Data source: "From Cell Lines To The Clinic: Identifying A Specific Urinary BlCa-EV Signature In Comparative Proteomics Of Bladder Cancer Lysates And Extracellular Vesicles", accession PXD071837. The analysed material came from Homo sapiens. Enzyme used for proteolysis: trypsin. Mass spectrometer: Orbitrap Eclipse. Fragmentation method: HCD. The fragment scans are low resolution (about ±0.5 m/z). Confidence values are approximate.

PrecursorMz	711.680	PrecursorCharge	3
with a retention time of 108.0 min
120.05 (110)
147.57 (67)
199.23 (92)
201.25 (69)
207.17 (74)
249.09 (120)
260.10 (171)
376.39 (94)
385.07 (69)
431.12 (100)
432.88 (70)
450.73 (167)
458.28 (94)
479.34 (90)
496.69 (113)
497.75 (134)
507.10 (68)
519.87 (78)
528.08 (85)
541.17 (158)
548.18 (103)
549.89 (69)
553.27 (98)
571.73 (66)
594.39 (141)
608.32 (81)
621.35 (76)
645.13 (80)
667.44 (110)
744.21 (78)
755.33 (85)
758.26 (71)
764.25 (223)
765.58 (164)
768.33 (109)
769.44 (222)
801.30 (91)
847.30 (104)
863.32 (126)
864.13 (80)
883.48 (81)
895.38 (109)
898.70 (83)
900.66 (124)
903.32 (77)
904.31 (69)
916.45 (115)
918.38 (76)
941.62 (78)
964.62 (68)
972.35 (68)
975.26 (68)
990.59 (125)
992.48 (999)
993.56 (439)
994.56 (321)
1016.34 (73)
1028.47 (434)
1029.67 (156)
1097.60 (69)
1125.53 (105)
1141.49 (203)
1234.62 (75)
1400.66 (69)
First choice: LN[Deamidated]HNAAFMQIPMGLEGNFK
ID confidence: very weak, 35%
Alternative assignments: LNHN[Deamidated]AAFMQIPMGLEGNFK [very weak, 35%]; LNHNAAFMQ[Deamidated]IPMGLEGNFK [very weak, 10%]
Same sequence; the site is what is uncertain.
What each peak is, assuming the first: 120.05 (F immonium) | 147.57 (y2^2) | 201.25 (a2) | 385.07 (b7^2) | 450.73 (b8^2) | 496.69 (y9^2) | 553.27 (y10^2) | 571.73 (b10^2) | 594.39 (y5) | 608.32 (y11-H2O^2) | 764.25 (y7) | 769.44 (b7) | 863.32 (b16^2) | 883.48 (b8-NH3) | 895.38 (y8) | 992.48 (y9) | 993.56 (y9 13C) | 1028.47 (b9) | 1141.49 (b10)